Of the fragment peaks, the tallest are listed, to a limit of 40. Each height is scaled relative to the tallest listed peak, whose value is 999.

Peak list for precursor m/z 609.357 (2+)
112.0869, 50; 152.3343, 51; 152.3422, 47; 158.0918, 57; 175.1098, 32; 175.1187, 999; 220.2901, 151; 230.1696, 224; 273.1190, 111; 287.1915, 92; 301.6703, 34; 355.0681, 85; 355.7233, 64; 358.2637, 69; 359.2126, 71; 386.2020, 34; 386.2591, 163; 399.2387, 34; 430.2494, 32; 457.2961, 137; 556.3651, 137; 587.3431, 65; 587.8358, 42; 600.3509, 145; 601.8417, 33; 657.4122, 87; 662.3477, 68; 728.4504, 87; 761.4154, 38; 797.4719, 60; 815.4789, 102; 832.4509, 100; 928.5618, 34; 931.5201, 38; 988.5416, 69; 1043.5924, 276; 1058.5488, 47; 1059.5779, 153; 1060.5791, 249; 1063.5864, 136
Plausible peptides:
#1 [+229.1629]-GVAVTASIDR - firm
Theoretical neutral mass: 1216.6978 Da; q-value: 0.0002; From protein: Acyl-CoA thioesterase (DQK91_03165, A0A6P1ZJ13); Location: 51-60; Taxon: Oceanidesulfovibrio marinus
Labelled peaks:
175.1187 y1
662.3477 y6
761.4154 y7
832.4509 y8
931.5201 y9
287.1915 b1
386.2591 b2
457.2961 b3
556.3651 b4
657.4122 b5
728.4504 b6
815.4789 b7
928.5618 b8
1043.5924 b9
158.0918 y1-NH3
273.1190 y2-NH3
386.2020 y3-NH3
797.4719 b7-H2O
358.2637 a2
600.3509 p-H2O²⁺
112.0869 imm(R-NH3)
230.1696 tag ion

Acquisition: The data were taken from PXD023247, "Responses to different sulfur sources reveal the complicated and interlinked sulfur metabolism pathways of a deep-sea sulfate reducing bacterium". The sample analysed here came from Oceanidesulfovibrio marinus. Recorded for this sample: run type: fraction series; strain: CS1; material: cells. Protease: trypsin. MS instrument: Q Exactive Plus | fragmentation: HCD.